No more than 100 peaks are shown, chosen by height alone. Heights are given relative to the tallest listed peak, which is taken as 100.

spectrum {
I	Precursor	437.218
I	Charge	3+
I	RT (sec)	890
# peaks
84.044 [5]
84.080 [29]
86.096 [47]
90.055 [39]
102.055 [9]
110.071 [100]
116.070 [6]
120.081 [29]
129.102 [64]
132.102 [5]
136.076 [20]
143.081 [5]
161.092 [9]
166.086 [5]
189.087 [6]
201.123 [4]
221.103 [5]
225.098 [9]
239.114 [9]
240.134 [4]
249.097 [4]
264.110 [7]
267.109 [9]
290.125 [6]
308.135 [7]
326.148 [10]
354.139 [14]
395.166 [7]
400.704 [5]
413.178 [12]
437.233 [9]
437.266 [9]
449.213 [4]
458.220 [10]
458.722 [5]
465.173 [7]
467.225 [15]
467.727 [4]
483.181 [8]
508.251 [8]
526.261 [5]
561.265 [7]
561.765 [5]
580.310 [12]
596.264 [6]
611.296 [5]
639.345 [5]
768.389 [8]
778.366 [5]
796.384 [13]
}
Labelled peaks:
- 90.055: y1
- 189.087: b2
- 326.148: b3
- 413.178: b4
- 526.261: b5
- 639.345: b6
- 768.389: b7
- 561.265: b10(2+)
- 308.135: b3-H2O
- 395.166: b4-H2O
- 508.251: b5-H2O
- 161.092: a2
- 201.123: int SL
- 221.103: int TH-H2O
- 225.098: int HS
- 239.114: int TH
- 249.097: int EH-H2O
- 267.109: int EH
- 354.139: int HTD
- 483.181: int EHTD
- 84.044: imm E-H2O
- 86.096: imm L/I
- 102.055: imm E
- 110.071: imm H
- 561.765: b10(2+) 13C
Best hit: STHSLLEHTDVA
Conf.: 99%
Monoisotopic mass: 1308.6310 Da | Intensity explained: 55% | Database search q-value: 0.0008 | Order not shown by the fragments: S1-T2, H8-D10

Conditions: Biological source: Medicago x varia. Peptides from in vitro digestion extracted as in published meat-digestion protocol; identification by high-resolution LC-MS/MS (LTQ Orbitrap Velos, Q Exactive HF), label-free quantitation of peptidomic and proteomic data. Take into account that no protease digestion was applied to these peptides.